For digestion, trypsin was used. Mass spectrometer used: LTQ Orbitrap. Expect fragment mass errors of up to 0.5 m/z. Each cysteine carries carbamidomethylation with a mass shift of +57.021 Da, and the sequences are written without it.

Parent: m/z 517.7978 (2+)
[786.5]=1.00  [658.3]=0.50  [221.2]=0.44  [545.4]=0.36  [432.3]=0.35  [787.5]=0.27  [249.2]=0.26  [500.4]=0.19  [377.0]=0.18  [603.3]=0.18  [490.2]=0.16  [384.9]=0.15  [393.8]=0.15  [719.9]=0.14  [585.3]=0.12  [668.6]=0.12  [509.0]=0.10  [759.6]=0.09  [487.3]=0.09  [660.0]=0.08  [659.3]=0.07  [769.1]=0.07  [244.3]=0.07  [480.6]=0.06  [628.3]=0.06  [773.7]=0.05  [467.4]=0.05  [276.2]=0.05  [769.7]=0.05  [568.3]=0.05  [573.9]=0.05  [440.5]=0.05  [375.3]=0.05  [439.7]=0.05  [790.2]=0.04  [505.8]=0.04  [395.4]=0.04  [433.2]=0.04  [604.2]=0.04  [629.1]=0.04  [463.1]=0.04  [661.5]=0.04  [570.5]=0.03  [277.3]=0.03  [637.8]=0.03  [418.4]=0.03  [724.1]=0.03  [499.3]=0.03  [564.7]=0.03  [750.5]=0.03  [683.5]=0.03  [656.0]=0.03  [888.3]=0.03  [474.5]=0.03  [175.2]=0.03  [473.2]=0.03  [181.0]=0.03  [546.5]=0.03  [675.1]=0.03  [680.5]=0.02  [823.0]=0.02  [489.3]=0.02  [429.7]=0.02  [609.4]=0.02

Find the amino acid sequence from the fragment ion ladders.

For precursor m/z 517.7978 and charge 2+: neutral mass 1033.581 Da.

y series, reading in from the C-terminus, initial value water plus a proton (19.018):
y2 276.2: +257.2 = a gap that fits A + W, or C(+57.02) + P, or E + K/Q, or R + T (order open)
y3 375.3: +99.1 = V
y4 432.3: +57.0 = G
y5 545.4: +113.1 = L/I
y6 658.3: +112.9 = L/I
y7 786.5: +128.2 = K/Q
Gap from the last y ion to MH+: 248.1 = a gap that fits F + T, or M(+15.99) + T (order open)

From the N-terminus, the b series, with one proton (1.007) as its origin:
b2 249.2: +248.2 = a gap that fits F + T, or M(+15.99) + T (order open)
b3 377.0: +127.8 = K/Q
b4 490.2: +113.2 = L/I
b5 603.3: +113.1 = L/I
b? 759.6: +156.3 = a gap that fits R, or G + V (order open)
b? 888.3: +128.7 = E
Gap between the last b ion and the whole peptide (MH+, less water): 128.3 = K/Q

So far the sequence reads <gap 248.2>(K/Q)LLGVE(K/Q), with masses in place of the unread parts. Leu and Ile weigh the same, so both are written L.

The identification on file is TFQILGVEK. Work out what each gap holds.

248.2 = TF (calculated 248.116)
Calculated mass 1033.581 Da; observed 1033.581 Da.

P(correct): 0.99
Ion assignments:
y2	276.2
y3	375.3
y4	432.3
y5	545.4
y6	658.3
y7	786.5
y7++	393.8
b2	249.2
b3	377.0
b4	490.2
b5	603.3
b7	759.6
b8	888.3
y7-H2O++	384.9
b4-NH3	473.2
b5-H2O	585.3
a2	221.2
prec-H2O++	509.0
y4 isotope	433.2
y5 isotope	546.5
b5 isotope	604.2
y6 isotope	659.3
y7 isotope	787.5